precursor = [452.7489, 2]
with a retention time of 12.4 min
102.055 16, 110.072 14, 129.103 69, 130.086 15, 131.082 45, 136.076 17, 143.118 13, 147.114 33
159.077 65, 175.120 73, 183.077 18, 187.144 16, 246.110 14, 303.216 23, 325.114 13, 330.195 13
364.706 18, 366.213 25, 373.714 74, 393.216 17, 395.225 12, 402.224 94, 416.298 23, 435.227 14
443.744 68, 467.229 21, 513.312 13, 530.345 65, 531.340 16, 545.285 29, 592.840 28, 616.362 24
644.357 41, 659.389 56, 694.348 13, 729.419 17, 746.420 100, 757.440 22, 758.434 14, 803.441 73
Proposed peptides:
1. TGSENLKR, high
Modifications: none | Chemical formula: C36H65N13O14 | Calculated monoisotopic mass: 903.4774 Da | Bond coverage: 7 of 7 | Precursor neutral mass: 903.483 Da | Order not shown by the fragments: none
Marked peaks: 102.06 is immonium E, 131.08 is a2, 159.08 is b2, 175.12 is y1, 246.11 is b3, 303.22 is y2, 330.20 is y5++, 364.71 is y6-H2O++, 373.71 is y6++, 393.22 is y7-H2O++, 402.22 is y7++, 416.30 is y3, 443.74 is precursor-H2O++, 513.31 is y4-NH3, 530.35 is y4, 659.39 is y5, 746.42 is y6, 803.44 is y7

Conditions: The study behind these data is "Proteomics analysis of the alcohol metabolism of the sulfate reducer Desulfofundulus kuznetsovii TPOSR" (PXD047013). organism=Desulfofundulus sp. TPOSR. Experimental condition: strain: TPOSR (DSM 110707); genome: GCF_011393055.1; material: cells; time: mid-exponential phase. The proteins underwent trypsin digestion. Spectra were recorded on Orbitrap Exploris 480 using HCD fragmentation.